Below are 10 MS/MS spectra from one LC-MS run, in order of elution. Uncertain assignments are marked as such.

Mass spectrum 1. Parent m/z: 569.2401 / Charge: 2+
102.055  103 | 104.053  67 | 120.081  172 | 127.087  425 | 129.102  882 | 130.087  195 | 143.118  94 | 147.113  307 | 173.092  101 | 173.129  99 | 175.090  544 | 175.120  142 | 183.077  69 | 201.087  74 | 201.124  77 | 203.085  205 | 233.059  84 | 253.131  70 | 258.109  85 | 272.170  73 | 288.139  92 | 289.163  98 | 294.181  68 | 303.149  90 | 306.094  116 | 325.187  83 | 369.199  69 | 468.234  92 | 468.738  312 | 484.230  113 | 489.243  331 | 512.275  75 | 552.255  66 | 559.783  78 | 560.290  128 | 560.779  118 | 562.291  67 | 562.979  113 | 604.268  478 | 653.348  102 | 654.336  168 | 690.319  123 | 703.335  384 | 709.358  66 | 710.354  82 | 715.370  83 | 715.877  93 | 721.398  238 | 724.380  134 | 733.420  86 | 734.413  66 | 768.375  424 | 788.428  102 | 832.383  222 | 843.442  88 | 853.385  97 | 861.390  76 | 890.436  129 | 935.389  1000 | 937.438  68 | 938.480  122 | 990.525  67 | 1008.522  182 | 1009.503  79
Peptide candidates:
1) AMCEVDAENR: 90%
Observed mass: 1136.466 Da
Assignments:
102.055  103 immonium E | 104.053  67 immonium M | 120.081  172 ? | 127.087  425 ? | 129.102  882 ? | 130.087  195 ? | 143.118  94 ? | 147.113  307 ? | 173.092  101 ? | 173.129  99 ? | 175.090  544 a(2) | 175.120  142 y(1) | 183.077  69 ? | 201.087  74 ? | 201.124  77 ? | 203.085  205 b(2) | 233.059  84 ? | 253.131  70 ? | 258.109  85 ? | 272.170  73 ? | 288.139  92 ? | 289.163  98 y(2) | 294.181  68 ? | 303.149  90 ? | 306.094  116 b(3) | 325.187  83 ? | 369.199  69 ? | 468.234  92 ? | 468.738  312 ? | 484.230  113 ? | 489.243  331 y(4) | 512.275  75 ? | 552.255  66 ? | 559.783  78 ? | 560.290  128 ? | 560.779  118 ? | 562.291  67 ? | 562.979  113 ? | 604.268  478 y(5) | 653.348  102 ? | 654.336  168 ? | 690.319  123 ? | 703.335  384 y(6) | 709.358  66 ? | 710.354  82 ? | 715.370  83 ? | 715.877  93 ? | 721.398  238 ? | 724.380  134 ? | 733.420  86 ? | 734.413  66 ? | 768.375  424 ? | 788.428  102 ? | 832.383  222 y(7) | 843.442  88 ? | 853.385  97 ? | 861.390  76 ? | 890.436  129 ? | 935.389  1000 y(8) | 937.438  68 ? | 938.480  122 ? | 990.525  67 ? | 1008.522  182 ? | 1009.503  79 ?

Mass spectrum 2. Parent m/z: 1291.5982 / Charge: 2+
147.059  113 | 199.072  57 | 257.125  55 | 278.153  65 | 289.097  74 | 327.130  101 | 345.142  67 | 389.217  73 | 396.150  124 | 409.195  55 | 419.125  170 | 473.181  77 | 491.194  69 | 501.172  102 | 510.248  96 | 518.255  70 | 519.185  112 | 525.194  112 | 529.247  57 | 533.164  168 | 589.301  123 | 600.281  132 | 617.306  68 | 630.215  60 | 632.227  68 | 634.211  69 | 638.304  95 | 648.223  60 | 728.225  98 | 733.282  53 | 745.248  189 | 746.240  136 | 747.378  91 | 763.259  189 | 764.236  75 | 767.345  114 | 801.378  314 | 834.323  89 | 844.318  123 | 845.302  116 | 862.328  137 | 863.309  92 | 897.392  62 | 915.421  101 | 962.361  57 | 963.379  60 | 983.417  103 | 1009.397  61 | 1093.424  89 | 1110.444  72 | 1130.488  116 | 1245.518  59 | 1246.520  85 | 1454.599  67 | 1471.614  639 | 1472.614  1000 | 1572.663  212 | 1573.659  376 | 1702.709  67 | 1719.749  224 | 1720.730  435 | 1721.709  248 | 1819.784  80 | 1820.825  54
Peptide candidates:
1) AANFGGVFVGFDNENQNPDAENQK: 90%
Chemical formula: C111H160N32O40 | Precursor mass error: +13.5 ppm | Share of listed intensity explained: 16% | Bonds covered: 8 of 23 | Observed mass: 2581.182 Da
Assignments:
147.059  113 ? | 199.072  57 ? | 257.125  55 b(3) | 278.153  65 ? | 289.097  74 ? | 327.130  101 ? | 345.142  67 ? | 389.217  73 y(3) | 396.150  124 ? | 409.195  55 ? | 419.125  170 ? | 473.181  77 ? | 491.194  69 ? | 501.172  102 ? | 510.248  96 ? | 518.255  70 y(4) | 519.185  112 ? | 525.194  112 ? | 529.247  57 ? | 533.164  168 ? | 589.301  123 y(5) | 600.281  132 b(7)-NH3 | 617.306  68 b(7) | 630.215  60 ? | 632.227  68 ? | 634.211  69 ? | 638.304  95 ? | 648.223  60 ? | 728.225  98 ? | 733.282  53 ? | 745.248  189 ? | 746.240  136 ? | 747.378  91 ? | 763.259  189 ? | 764.236  75 ? | 767.345  114 ? | 801.378  314 y(7) | 834.323  89 ? | 844.318  123 ? | 845.302  116 ? | 862.328  137 ? | 863.309  92 ? | 897.392  62 y(8)-H2O | 915.421  101 y(8) | 962.361  57 ? | 963.379  60 ? | 983.417  103 y(17)(2+) | 1009.397  61 ? | 1093.424  89 ? | 1110.444  72 ? | 1130.488  116 ? | 1245.518  59 ? | 1246.520  85 ? | 1454.599  67 ? | 1471.614  639 ? | 1472.614  1000 ? | 1572.663  212 ? | 1573.659  376 ? | 1702.709  67 y(15)-NH3 | 1719.749  224 y(15) | 1720.730  435 ? | 1721.709  248 ? | 1819.784  80 ? | 1820.825  54 ?

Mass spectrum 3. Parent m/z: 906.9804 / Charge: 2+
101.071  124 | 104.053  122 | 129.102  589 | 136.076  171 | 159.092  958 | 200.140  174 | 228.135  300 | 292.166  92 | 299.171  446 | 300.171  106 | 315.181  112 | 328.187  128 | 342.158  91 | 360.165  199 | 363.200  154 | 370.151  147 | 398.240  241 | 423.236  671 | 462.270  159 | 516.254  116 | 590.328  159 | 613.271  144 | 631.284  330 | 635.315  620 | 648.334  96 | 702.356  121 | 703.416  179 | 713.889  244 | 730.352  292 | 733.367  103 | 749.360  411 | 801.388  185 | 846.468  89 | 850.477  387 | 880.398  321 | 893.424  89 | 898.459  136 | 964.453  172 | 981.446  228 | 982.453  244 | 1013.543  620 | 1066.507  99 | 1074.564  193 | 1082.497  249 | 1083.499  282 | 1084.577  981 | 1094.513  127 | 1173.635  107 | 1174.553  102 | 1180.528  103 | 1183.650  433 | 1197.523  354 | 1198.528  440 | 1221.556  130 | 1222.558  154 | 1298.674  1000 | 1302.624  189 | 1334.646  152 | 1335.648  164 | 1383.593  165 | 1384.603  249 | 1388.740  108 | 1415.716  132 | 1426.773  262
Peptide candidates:
1) NIAVIGAGTMGNGIAHVFA: 65%
Observed mass: 1811.946 Da
Assignments:
101.071  124 ? | 104.053  122 immonium M | 129.102  589 ? | 136.076  171 ? | 159.092  958 ? | 200.140  174 a(2) | 228.135  300 b(2) | 292.166  92 ? | 299.171  446 b(3) | 300.171  106 ? | 315.181  112 ? | 328.187  128 ? | 342.158  91 ? | 360.165  199 ? | 363.200  154 ? | 370.151  147 ? | 398.240  241 b(4) | 423.236  671 ? | 462.270  159 ? | 516.254  116 ? | 590.328  159 ? | 613.271  144 ? | 631.284  330 ? | 635.315  620 ? | 648.334  96 ? | 702.356  121 ? | 703.416  179 ? | 713.889  244 ? | 730.352  292 ? | 733.367  103 ? | 749.360  411 ? | 801.388  185 ? | 846.468  89 ? | 850.477  387 ? | 880.398  321 ? | 893.424  89 ? | 898.459  136 prec-NH3(2+) | 964.453  172 ? | 981.446  228 ? | 982.453  244 ? | 1013.543  620 ? | 1066.507  99 ? | 1074.564  193 ? | 1082.497  249 ? | 1083.499  282 ? | 1084.577  981 ? | 1094.513  127 ? | 1173.635  107 ? | 1174.553  102 y(12) | 1180.528  103 ? | 1183.650  433 ? | 1197.523  354 ? | 1198.528  440 ? | 1221.556  130 ? | 1222.558  154 ? | 1298.674  1000 ? | 1302.624  189 y(14) | 1334.646  152 ? | 1335.648  164 ? | 1383.593  165 ? | 1384.603  249 ? | 1388.740  108 ? | 1415.716  132 y(15) | 1426.773  262 ?

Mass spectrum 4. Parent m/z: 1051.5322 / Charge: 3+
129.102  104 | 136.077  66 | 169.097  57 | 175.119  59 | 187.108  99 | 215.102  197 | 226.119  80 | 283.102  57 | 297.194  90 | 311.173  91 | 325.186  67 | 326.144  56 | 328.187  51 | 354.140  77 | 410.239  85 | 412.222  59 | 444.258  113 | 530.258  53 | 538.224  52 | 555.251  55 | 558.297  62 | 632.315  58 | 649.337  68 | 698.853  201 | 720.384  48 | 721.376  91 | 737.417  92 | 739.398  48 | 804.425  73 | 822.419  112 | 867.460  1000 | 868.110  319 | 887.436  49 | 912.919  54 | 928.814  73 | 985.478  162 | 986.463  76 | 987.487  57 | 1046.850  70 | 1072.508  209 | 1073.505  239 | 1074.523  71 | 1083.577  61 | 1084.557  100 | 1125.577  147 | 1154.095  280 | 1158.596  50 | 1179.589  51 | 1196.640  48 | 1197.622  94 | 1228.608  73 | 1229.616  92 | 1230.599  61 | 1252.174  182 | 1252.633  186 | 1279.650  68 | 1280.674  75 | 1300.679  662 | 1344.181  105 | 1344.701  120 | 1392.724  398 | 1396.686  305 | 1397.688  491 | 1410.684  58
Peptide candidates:
1) DVLPVNVTLDETNITMPAGVSYTYNPATR isolated at M+1: 85%
Chemical formula: C138H219N35O47S | Share of listed intensity explained: 43% | Bonds covered: 13 of 28 | Observed mass: 3151.575 Da (M+1 peak)
Assignments:
129.102  104 ? | 136.077  66 immonium Y | 169.097  57 ? | 175.119  59 y(1) | 187.108  99 a(2) | 215.102  197 b(2) | 226.119  80 int. PAG | 283.102  57 ? | 297.194  90 ? | 311.173  91 int. PVN | 325.186  67 int. PAGV | 326.144  56 ? | 328.187  51 b(3) | 354.140  77 ? | 410.239  85 int. PVNV | 412.222  59 int. PAGVS | 444.258  113 y(4) | 530.258  53 ? | 538.224  52 ? | 555.251  55 ? | 558.297  62 y(5) | 632.315  58 ? | 649.337  68 ? | 698.853  201 y(13)(2+) | 720.384  48 b(7)-NH3 | 721.376  91 y(6) | 737.417  92 b(7) | 739.398  48 ? | 804.425  73 ? | 822.419  112 y(7) | 867.460  1000 ? | 868.110  319 ? | 887.436  49 ? | 912.919  54 ? | 928.814  73 ? | 985.478  162 y(8) | 986.463  76 ? | 987.487  57 ? | 1046.850  70 ? | 1072.508  209 y(9) | 1073.505  239 y(9) iso1 | 1074.523  71 ? | 1083.577  61 ? | 1084.557  100 ? | 1125.577  147 ? | 1154.095  280 ? | 1158.596  50 ? | 1179.589  51 ? | 1196.640  48 ? | 1197.622  94 ? | 1228.608  73 y(11) | 1229.616  92 y(11) iso1 | 1230.599  61 ? | 1252.174  182 ? | 1252.633  186 ? | 1279.650  68 b(12)-NH3 | 1280.674  75 ? | 1300.679  662 ? | 1344.181  105 ? | 1344.701  120 ? | 1392.724  398 b(13)-H2O | 1396.686  305 y(13) | 1397.688  491 y(13) iso1 | 1410.684  58 b(13)

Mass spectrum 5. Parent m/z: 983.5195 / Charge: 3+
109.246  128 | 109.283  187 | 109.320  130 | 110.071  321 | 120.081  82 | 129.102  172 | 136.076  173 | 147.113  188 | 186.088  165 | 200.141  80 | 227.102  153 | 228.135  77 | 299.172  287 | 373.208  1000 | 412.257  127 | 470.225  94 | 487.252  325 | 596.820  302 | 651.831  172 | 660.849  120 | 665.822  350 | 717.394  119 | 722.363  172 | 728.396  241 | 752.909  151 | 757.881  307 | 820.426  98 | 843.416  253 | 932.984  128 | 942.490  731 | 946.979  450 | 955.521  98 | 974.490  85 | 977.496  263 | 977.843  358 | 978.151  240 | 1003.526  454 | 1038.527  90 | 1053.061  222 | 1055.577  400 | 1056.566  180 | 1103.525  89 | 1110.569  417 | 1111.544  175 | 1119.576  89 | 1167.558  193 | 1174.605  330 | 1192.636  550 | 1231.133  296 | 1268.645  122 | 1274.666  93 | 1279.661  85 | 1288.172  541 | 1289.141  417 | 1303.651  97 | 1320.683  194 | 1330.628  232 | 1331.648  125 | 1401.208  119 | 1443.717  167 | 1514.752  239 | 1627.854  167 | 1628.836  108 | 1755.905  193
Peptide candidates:
1) ANILPDREEEYLAIQHIVDQINPEK isolated at M+1: 90%
Chemical formula: C130H207N35O43 | Share of listed intensity explained: 80% | Bonds covered: 18 of 24 | Observed mass: 2947.537 Da (M+1 peak)
Assignments:
109.246  128 ? | 109.283  187 ? | 109.320  130 ? | 110.071  321 immonium H | 120.081  82 ? | 129.102  172 y(1)-H2O | 136.076  173 immonium Y | 147.113  188 y(1) | 186.088  165 b(2) | 200.141  80 int. NI-CO | 227.102  153 int. PE | 228.135  77 int. NI | 299.172  287 b(3) | 373.208  1000 y(3) | 412.257  127 b(4) | 470.225  94 y(4)-NH3 | 487.252  325 y(4) | 596.820  302 y(10)(2+) | 651.831  172 ? | 660.849  120 y(11)(2+) | 665.822  350 b(11)(2+) | 717.394  119 y(12)(2+) | 722.363  172 b(12)(2+) | 728.396  241 y(6) | 752.909  151 y(13)(2+) | 757.881  307 b(13)(2+) | 820.426  98 ? | 843.416  253 y(7) | 932.984  128 ? | 942.490  731 y(8) | 946.979  450 b(16)(2+) | 955.521  98 y(16)(2+) | 974.490  85 ? | 977.496  263 prec-NH3(3+) | 977.843  358 ? | 978.151  240 ? | 1003.526  454 b(17)(2+) | 1038.527  90 b(9) | 1053.061  222 b(18)(2+) | 1055.577  400 y(9) | 1056.566  180 ? | 1103.525  89 ? | 1110.569  417 b(19)(2+) | 1111.544  175 ? | 1119.576  89 ? | 1167.558  193 b(10) | 1174.605  330 b(20)(2+) | 1192.636  550 y(10) | 1231.133  296 b(21)(2+) | 1268.645  122 y(21)(2+) | 1274.666  93 ? | 1279.661  85 b(22)-NH3(2+) | 1288.172  541 b(22)(2+) | 1289.141  417 ? | 1303.651  97 y(11)-NH3 | 1320.683  194 y(11) | 1330.628  232 b(11) | 1331.648  125 ? | 1401.208  119 b(24)(2+) | 1443.717  167 b(12) | 1514.752  239 b(13) | 1627.854  167 b(14) | 1628.836  108 ? | 1755.905  193 b(15)

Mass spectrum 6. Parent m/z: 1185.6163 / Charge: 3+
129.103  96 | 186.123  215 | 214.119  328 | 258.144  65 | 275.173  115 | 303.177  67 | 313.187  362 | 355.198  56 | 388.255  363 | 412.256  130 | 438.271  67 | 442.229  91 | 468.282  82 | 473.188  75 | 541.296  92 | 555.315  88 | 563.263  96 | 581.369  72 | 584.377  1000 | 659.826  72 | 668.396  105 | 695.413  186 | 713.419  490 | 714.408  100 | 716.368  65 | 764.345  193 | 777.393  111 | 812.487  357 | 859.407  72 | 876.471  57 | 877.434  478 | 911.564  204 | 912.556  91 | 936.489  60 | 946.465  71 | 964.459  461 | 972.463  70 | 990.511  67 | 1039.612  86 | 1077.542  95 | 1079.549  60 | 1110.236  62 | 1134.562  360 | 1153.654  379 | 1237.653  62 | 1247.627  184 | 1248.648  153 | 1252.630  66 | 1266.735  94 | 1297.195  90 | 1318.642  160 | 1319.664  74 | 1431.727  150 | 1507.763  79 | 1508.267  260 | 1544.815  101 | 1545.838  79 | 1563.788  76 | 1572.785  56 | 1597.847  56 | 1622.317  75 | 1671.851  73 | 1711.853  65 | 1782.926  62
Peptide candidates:
1) NVVVEPFTTIHNNVVIGEGTWIGSNVTIMEGAR isolated at M+1: 70%
2) NVVVEPFTTIHNN[Deamidated]VVIGEGTWIGSNVTIMEGAR: 10%
3) NVVVEPFTTIHN[Deamidated]NVVIGEGTWIGSNVTIMEGAR: 5%
The 1 Da shift has two readings: isotope or deamidation.
Observed mass: 3553.827 Da (M+1 peak)
Assignments for the leading candidate:
129.103  96 ? | 186.123  215 a(2) | 214.119  328 b(2) | 258.144  65 int. IGS | 275.173  115 ? | 303.177  67 y(3) | 313.187  362 b(3) | 355.198  56 ? | 388.255  363 ? | 412.256  130 b(4) | 438.271  67 ? | 442.229  91 ? | 468.282  82 ? | 473.188  75 ? | 541.296  92 b(5) | 555.315  88 ? | 563.263  96 y(5) | 581.369  72 ? | 584.377  1000 ? | 659.826  72 ? | 668.396  105 ? | 695.413  186 ? | 713.419  490 ? | 714.408  100 ? | 716.368  65 ? | 764.345  193 ? | 777.393  111 y(7) | 812.487  357 ? | 859.407  72 ? | 876.471  57 y(8) | 877.434  478 ? | 911.564  204 ? | 912.556  91 ? | 936.489  60 ? | 946.465  71 ? | 964.459  461 ? | 972.463  70 ? | 990.511  67 y(9) | 1039.612  86 ? | 1077.542  95 y(10) | 1079.549  60 ? | 1110.236  62 ? | 1134.562  360 y(11) | 1153.654  379 ? | 1237.653  62 b(11) | 1247.627  184 y(12) | 1248.648  153 ? | 1252.630  66 ? | 1266.735  94 ? | 1297.195  90 ? | 1318.642  160 ? | 1319.664  74 ? | 1431.727  150 ? | 1507.763  79 ? | 1508.267  260 ? | 1544.815  101 ? | 1545.838  79 ? | 1563.788  76 ? | 1572.785  56 ? | 1597.847  56 ? | 1622.317  75 ? | 1671.851  73 ? | 1711.853  65 y(32)-NH3(2+) | 1782.926  62 ?

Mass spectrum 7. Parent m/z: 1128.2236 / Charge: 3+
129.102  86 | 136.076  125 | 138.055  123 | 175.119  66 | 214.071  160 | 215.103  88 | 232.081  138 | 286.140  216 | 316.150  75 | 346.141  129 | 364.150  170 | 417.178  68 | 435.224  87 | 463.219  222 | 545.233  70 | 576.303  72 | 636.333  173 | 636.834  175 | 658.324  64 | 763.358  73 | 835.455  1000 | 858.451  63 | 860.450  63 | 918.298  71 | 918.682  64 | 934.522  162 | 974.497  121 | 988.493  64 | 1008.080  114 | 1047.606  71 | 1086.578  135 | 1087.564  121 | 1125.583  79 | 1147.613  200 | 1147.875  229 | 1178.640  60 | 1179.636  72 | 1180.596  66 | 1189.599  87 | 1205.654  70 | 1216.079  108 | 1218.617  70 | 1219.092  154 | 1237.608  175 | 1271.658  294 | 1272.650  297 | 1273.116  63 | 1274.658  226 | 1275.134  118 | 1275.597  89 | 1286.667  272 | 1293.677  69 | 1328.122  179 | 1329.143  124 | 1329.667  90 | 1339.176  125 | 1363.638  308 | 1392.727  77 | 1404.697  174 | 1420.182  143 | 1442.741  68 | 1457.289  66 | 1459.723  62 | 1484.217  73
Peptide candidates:
1) FSEVIMEGLQANNLEVSDIDMLVPHQANLR: 90%
Chemical formula: C146H236N40O48S2 | Precursor mass error: -6.1 ppm | Share of listed intensity explained: 28% | Bonds covered: 9 of 29 | Observed mass: 3381.649 Da
Assignments:
129.102  86 ? | 136.076  125 ? | 138.055  123 ? | 175.119  66 y(1) | 214.071  160 ? | 215.103  88 ? | 232.081  138 ? | 286.140  216 ? | 316.150  75 int. SEV | 346.141  129 b(3)-H2O | 364.150  170 b(3) | 417.178  68 ? | 435.224  87 a(4) | 463.219  222 b(4) | 545.233  70 ? | 576.303  72 b(5) | 636.333  173 ? | 636.834  175 ? | 658.324  64 ? | 763.358  73 ? | 835.455  1000 y(7) | 858.451  63 ? | 860.450  63 ? | 918.298  71 ? | 918.682  64 ? | 934.522  162 y(8) | 974.497  121 ? | 988.493  64 ? | 1008.080  114 ? | 1047.606  71 y(9) | 1086.578  135 ? | 1087.564  121 ? | 1125.583  79 ? | 1147.613  200 ? | 1147.875  229 ? | 1178.640  60 y(10) | 1179.636  72 y(10) iso1 | 1180.596  66 y(21)-NH3(2+) | 1189.599  87 ? | 1205.654  70 ? | 1216.079  108 ? | 1218.617  70 ? | 1219.092  154 ? | 1237.608  175 ? | 1271.658  294 ? | 1272.650  297 ? | 1273.116  63 ? | 1274.658  226 ? | 1275.134  118 ? | 1275.597  89 ? | 1286.667  272 ? | 1293.677  69 y(11) | 1328.122  179 ? | 1329.143  124 ? | 1329.667  90 y(24)-H2O(2+) | 1339.176  125 ? | 1363.638  308 ? | 1392.727  77 ? | 1404.697  174 ? | 1420.182  143 ? | 1442.741  68 ? | 1457.289  66 ? | 1459.723  62 ? | 1484.217  73 ?

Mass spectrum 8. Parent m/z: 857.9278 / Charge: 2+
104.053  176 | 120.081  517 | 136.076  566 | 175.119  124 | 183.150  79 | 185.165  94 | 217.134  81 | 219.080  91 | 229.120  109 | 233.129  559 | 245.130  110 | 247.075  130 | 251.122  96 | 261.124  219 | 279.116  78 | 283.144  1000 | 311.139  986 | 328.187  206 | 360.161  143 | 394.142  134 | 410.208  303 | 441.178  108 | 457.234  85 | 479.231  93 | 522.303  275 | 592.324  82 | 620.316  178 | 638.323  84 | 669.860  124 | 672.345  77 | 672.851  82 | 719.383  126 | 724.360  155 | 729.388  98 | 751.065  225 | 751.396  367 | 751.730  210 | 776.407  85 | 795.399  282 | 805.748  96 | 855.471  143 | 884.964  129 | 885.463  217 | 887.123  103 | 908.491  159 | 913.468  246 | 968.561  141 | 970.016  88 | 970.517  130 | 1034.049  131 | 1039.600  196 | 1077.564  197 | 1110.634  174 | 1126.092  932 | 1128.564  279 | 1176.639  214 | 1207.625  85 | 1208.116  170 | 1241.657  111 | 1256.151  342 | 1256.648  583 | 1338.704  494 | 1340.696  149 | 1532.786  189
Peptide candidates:
1) DQDNMAALYQYLIR isolated at M+1: 60%
Observed mass: 1713.841 Da (M+1 peak)
Assignments:
104.053  176 immonium M | 120.081  517 ? | 136.076  566 immonium Y | 175.119  124 y(1) | 183.150  79 ? | 185.165  94 ? | 217.134  81 ? | 219.080  91 ? | 229.120  109 ? | 233.129  559 ? | 245.130  110 ? | 247.075  130 ? | 251.122  96 ? | 261.124  219 ? | 279.116  78 ? | 283.144  1000 ? | 311.139  986 ? | 328.187  206 ? | 360.161  143 ? | 394.142  134 ? | 410.208  303 ? | 441.178  108 ? | 457.234  85 ? | 479.231  93 ? | 522.303  275 ? | 592.324  82 ? | 620.316  178 ? | 638.323  84 ? | 669.860  124 y(11)-NH3(2+) | 672.345  77 ? | 672.851  82 ? | 719.383  126 ? | 724.360  155 ? | 729.388  98 ? | 751.065  225 ? | 751.396  367 ? | 751.730  210 ? | 776.407  85 ? | 795.399  282 ? | 805.748  96 ? | 855.471  143 y(6) | 884.964  129 ? | 885.463  217 ? | 887.123  103 ? | 908.491  159 ? | 913.468  246 ? | 968.561  141 y(7) | 970.016  88 ? | 970.517  130 ? | 1034.049  131 ? | 1039.600  196 y(8) | 1077.564  197 ? | 1110.634  174 y(9) | 1126.092  932 ? | 1128.564  279 ? | 1176.639  214 ? | 1207.625  85 ? | 1208.116  170 ? | 1241.657  111 y(10) | 1256.151  342 ? | 1256.648  583 ? | 1338.704  494 y(11)-NH3 | 1340.696  149 ? | 1532.786  189 ?

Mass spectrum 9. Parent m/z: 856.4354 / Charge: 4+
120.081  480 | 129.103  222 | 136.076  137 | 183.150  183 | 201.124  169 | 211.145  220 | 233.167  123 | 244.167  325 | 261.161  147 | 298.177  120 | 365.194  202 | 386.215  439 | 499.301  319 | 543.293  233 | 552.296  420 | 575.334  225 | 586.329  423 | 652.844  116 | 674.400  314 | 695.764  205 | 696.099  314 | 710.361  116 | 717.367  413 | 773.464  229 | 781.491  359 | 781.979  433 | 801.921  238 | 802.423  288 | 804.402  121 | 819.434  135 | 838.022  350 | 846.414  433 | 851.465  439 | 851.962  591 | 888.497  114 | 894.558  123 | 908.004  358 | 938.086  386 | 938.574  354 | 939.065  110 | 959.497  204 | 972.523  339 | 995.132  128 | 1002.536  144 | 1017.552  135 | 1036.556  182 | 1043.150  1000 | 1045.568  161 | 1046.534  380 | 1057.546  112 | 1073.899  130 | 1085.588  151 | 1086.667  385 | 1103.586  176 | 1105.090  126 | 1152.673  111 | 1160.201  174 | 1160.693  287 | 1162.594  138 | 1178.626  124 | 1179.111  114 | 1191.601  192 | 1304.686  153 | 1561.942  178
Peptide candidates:
1) SKVEDFLTTAEEQEIVNAIISAEKNTSGEIR isolated at M+1: 65%
2) SKVEDFLTTAEEQ[Deamidated]EIVNAIISAEKNTSGEIR: 25%
The 1 Da shift has two readings: isotope or deamidation.
Observed mass: 3421.712 Da (M+1 peak)
Assignments for the leading candidate:
120.081  480 immonium F | 129.103  222 ? | 136.076  137 ? | 183.150  183 ? | 201.124  169 ? | 211.145  220 ? | 233.167  123 ? | 244.167  325 ? | 261.161  147 ? | 298.177  120 b(3)-NH3 | 365.194  202 ? | 386.215  439 ? | 499.301  319 ? | 543.293  233 y(5)-H2O | 552.296  420 ? | 575.334  225 ? | 586.329  423 ? | 652.844  116 y(12)(2+) | 674.400  314 ? | 695.764  205 ? | 696.099  314 ? | 710.361  116 ? | 717.367  413 ? | 773.464  229 ? | 781.491  359 ? | 781.979  433 ? | 801.921  238 y(15)(2+) | 802.423  288 y(15)(2+) iso1 | 804.402  121 ? | 819.434  135 b(7) | 838.022  350 ? | 846.414  433 ? | 851.465  439 y(16)(2+) | 851.962  591 y(16)(2+) iso1 | 888.497  114 ? | 894.558  123 ? | 908.004  358 y(17)(2+) | 938.086  386 ? | 938.574  354 ? | 939.065  110 ? | 959.497  204 ? | 972.523  339 y(18)(2+) | 995.132  128 ? | 1002.536  144 ? | 1017.552  135 ? | 1036.556  182 y(19)(2+) | 1043.150  1000 ? | 1045.568  161 ? | 1046.534  380 ? | 1057.546  112 ? | 1073.899  130 ? | 1085.588  151 ? | 1086.667  385 ? | 1103.586  176 ? | 1105.090  126 ? | 1152.673  111 ? | 1160.201  174 ? | 1160.693  287 ? | 1162.594  138 ? | 1178.626  124 ? | 1179.111  114 ? | 1191.601  192 y(11) | 1304.686  153 y(12) | 1561.942  178 ?

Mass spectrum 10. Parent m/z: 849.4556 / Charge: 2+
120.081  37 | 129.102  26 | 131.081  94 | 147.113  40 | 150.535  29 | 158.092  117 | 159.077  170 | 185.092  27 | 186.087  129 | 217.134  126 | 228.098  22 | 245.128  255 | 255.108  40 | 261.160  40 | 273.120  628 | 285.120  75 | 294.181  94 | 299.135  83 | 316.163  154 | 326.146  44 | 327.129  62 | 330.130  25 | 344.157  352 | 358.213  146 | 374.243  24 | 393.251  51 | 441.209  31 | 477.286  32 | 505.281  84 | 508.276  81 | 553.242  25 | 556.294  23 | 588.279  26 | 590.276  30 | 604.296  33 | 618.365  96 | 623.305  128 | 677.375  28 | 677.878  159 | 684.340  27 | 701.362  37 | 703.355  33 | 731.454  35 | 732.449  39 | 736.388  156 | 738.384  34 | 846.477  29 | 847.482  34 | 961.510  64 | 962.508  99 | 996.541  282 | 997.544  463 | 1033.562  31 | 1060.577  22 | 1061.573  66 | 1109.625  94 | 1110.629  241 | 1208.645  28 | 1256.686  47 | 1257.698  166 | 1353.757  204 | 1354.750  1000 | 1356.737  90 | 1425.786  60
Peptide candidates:
1) SANAPFIFLIDDVFK isolated at M+1: 99%
Chemical formula: C82H121N17O22 | Share of listed intensity explained: 88% | Bonds covered: 12 of 14 | Observed mass: 1696.897 Da (M+1 peak)
Assignments:
120.081  37 immonium F | 129.102  26 y(1)-H2O | 131.081  94 a(2) | 147.113  40 y(1) | 150.535  29 ? | 158.092  117 int. AN-CO | 159.077  170 b(2) | 185.092  27 ? | 186.087  129 int. AN | 217.134  126 int. PF-CO | 228.098  22 ? | 245.128  255 int. PF | 255.108  40 b(3)-H2O | 261.160  40 int. FI | 273.120  628 b(3) | 285.120  75 ? | 294.181  94 y(2) | 299.135  83 ? | 316.163  154 a(4) | 326.146  44 b(4)-H2O | 327.129  62 b(4)-NH3 | 330.130  25 int. DDV | 344.157  352 b(4) | 358.213  146 int. PFI | 374.243  24 int. IFL | 393.251  51 y(3) | 441.209  31 b(5) | 477.286  32 ? | 505.281  84 int. PFIF | 508.276  81 y(4) | 553.242  25 ? | 556.294  23 ? | 588.279  26 b(6) | 590.276  30 ? | 604.296  33 ? | 618.365  96 int. PFIFL | 623.305  128 y(5) | 677.375  28 y(11)(2+) | 677.878  159 y(11)(2+) iso1 | 684.340  27 b(7)-NH3 | 701.362  37 b(7) | 703.355  33 ? | 731.454  35 int. PFIFLI | 732.449  39 ? | 736.388  156 y(6) | 738.384  34 ? | 846.477  29 ? | 847.482  34 ? | 961.510  64 b(9) | 962.508  99 b(9) iso1 | 996.541  282 y(8) | 997.544  463 y(8) iso1 | 1033.562  31 ? | 1060.577  22 ? | 1061.573  66 ? | 1109.625  94 y(9) | 1110.629  241 y(9) iso1 | 1208.645  28 ? | 1256.686  47 y(10) | 1257.698  166 y(10) iso1 | 1353.757  204 y(11) | 1354.750  1000 y(11) iso1 | 1356.737  90 ? | 1425.786  60 ?

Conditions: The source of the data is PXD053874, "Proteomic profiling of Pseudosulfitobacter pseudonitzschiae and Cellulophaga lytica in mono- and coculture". The study's record names Cellulophaga lytica and Pseudosulfitobacter pseudonitzschiae. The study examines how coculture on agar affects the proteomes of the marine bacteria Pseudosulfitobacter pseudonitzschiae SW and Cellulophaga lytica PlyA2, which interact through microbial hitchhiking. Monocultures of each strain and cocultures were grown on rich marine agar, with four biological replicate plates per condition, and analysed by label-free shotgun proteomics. Sample details: material: cells from agar colonies; medium: RMAR agar (1.2% agar). For digestion, trypsin was used. Mass spectrometer: Orbitrap Exploris 480. Fragmentation method: HCD.